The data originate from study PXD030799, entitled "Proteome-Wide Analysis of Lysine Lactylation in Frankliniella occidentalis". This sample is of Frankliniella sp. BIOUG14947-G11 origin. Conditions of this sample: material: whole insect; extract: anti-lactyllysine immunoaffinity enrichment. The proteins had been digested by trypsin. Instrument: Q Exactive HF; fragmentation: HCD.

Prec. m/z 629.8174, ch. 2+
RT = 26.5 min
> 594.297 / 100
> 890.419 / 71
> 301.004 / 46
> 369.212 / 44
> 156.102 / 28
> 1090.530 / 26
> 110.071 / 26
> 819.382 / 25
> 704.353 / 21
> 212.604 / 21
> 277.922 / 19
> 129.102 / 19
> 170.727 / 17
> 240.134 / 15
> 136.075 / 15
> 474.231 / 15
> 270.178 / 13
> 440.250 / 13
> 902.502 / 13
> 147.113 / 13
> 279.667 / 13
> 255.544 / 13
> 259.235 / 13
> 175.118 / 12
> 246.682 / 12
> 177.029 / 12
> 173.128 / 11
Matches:
1) APK(+72.02)ADLEETGR (90%)
Molecular formula: C52H87N15O21 | Monoisotopic mass: 1257.6201 Da | Precursor mass error: +0.1 ppm | Matched intensity: 48% | Observed mass: 1257.620 Da | Order taken from the database: L6-G10
Annotation: {"y10++": 594.297, "y8+": 890.419, "b3+": 369.212, "y9+": 1090.530, "y7+": 819.382, "y6+": 704.353, "b4+": 440.250, "y1+": 175.118}